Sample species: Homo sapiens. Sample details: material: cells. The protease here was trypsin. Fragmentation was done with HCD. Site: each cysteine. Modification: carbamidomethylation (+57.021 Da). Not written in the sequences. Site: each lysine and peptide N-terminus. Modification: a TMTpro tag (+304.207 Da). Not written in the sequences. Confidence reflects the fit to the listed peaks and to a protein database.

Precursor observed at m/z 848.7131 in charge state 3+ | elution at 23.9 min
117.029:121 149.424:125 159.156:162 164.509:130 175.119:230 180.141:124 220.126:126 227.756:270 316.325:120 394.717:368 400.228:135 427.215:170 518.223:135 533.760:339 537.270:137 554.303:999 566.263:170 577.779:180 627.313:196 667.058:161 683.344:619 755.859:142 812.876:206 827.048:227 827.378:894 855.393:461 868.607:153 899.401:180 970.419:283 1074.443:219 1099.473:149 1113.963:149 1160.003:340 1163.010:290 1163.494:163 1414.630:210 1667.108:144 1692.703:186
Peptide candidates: {"M[Oxidation]REDYDSVEQDGDEPGPQR via the M+1 peak": "55%", "M[Oxidation]REDYDSVEQ[Deamidated]DGDEPGPQR": "35%"}
Deamidation and a 13C precursor both add about 1 Da.
From protein: RNA-binding protein 8A (RBM8A, Q9Y5S9)
Organism: Homo sapiens
Annotation, assuming the first:
117.029 121 none
149.424 125 none
159.156 162 none
164.509 130 none
175.119 230 y1
180.141 124 none
220.126 126 none
227.756 270 none
316.325 120 none
394.717 368 none
400.228 135 y3
427.215 170 none
518.223 135 none
533.760 339 none
537.270 137 none
554.303 999 y5
566.263 170 none
577.779 180 none
627.313 196 none
667.058 161 none
683.344 619 y6
755.859 142 none
812.876 206 none
827.048 227 p-CH4SO^3+
827.378 894 p-CH4SO^3+ isotope
855.393 461 y8
868.607 153 none
899.401 180 none
970.419 283 y9
1074.443 219 none
1099.473 149 none
1113.963 149 none
1160.003 340 none
1163.010 290 none
1163.494 163 none
1414.630 210 none
1667.108 144 none
1692.703 186 none